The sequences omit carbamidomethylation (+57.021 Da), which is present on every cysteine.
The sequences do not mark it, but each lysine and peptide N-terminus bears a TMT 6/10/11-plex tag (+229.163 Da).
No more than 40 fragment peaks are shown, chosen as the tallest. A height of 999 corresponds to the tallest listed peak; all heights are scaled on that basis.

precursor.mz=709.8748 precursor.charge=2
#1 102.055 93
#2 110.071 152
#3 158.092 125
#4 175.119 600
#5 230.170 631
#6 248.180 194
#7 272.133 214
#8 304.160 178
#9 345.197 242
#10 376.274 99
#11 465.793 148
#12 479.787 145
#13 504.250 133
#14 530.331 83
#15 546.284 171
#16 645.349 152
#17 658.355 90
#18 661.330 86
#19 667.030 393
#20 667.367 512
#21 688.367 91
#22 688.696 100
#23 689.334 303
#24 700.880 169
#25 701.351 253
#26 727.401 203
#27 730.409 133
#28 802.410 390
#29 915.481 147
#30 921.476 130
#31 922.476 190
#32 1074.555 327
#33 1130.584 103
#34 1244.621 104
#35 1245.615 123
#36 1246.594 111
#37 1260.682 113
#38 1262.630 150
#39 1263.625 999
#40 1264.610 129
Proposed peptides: {"DSQELLSGANR": "99%"}
Elemental formula: C55[13C]4H100N17[15N]O22; Share of listed intensity explained: 48%; Backbone bonds with an ion: 6 of 10; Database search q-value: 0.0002; Residues the ladder does not order: S2-E4, S7-A9
Interpreted peaks: 175.119 (y(1)), 504.250 (y(5)), 730.409 (y(7)), 1074.555 (y(10)), 345.197 (b(1)), 689.334 (b(4)), 802.410 (b(5)), 915.481 (b(6)), 1130.584 (b(9)), 1244.621 (b(10)), 158.092 (y(1)-NH3), 272.133 (y(2)-NH3), 661.330 (a(4)), 700.880 (precursor-H2O++), 701.351 (precursor-NH3++), 102.055 (Imm-E), 230.170 (intact tag), 1245.615 (b(10) isotope)

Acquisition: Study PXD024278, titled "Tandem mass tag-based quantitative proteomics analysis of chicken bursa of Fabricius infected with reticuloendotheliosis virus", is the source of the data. Species of origin: Gallus gallus. Cleaved with trypsin. Run on Q Exactive Plus, fragmented with HCD.